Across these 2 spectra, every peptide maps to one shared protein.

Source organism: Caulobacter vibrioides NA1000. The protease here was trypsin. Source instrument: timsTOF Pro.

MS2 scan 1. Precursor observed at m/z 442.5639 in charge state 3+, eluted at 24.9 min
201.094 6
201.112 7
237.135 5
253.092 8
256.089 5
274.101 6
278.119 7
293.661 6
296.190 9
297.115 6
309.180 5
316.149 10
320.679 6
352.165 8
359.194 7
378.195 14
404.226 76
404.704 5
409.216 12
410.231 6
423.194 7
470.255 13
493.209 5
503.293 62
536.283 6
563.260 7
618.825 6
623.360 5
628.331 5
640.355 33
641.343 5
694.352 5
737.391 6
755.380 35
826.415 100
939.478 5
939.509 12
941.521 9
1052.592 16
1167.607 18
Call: ASDILADHVSAAR (0.99)
Marked peaks:
* 826.415 = y8
* 404.226 = y4
* 503.293 = y5
* 755.380 = y7
* 640.355 = y6
* 1167.607 = y11
* 1052.592 = y10
* 378.195 = y7^2
* 470.255 = y9^2
* 939.509 = y9
* 316.149 = int SDI
* 352.165 = int DHV
* 253.092 = int DH
* 320.679 = y6^2
* 274.101 = b3
* 618.825 = y12-18^2
* 256.089 = b3-18
* 404.704 = y8-18^2
* 237.135 = int HV

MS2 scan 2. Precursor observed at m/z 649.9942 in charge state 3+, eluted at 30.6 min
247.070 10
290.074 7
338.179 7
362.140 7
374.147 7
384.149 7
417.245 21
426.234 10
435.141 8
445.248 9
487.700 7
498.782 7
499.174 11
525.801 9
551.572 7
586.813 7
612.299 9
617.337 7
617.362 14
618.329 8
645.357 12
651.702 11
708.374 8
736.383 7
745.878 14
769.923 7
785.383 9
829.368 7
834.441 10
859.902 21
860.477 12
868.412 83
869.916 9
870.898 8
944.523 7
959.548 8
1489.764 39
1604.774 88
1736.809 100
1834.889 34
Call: LVMDGENTEVDKTVIER (0.99)
Marked peaks:
* 1604.774 = y14
* 868.412 = y15^2
* 1489.764 = y13
* 1834.889 = y16
* 417.245 = y3
* 859.902 = y15-17^2
* 617.362 = y5
* 860.477 = y7
* 612.299 = y16^3
* 959.548 = y8
* 736.383 = y13-18^2
* 586.813 = y10-17^2

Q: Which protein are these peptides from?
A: Chemotaxis protein CheA (cheAI, A0A0H3C5E9).

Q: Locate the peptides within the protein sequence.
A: ASDILADHVSAAR (93-105), LVMDGENTEVDKTVIER (451-467).

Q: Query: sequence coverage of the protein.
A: 4%, that is 30 of 762 residues.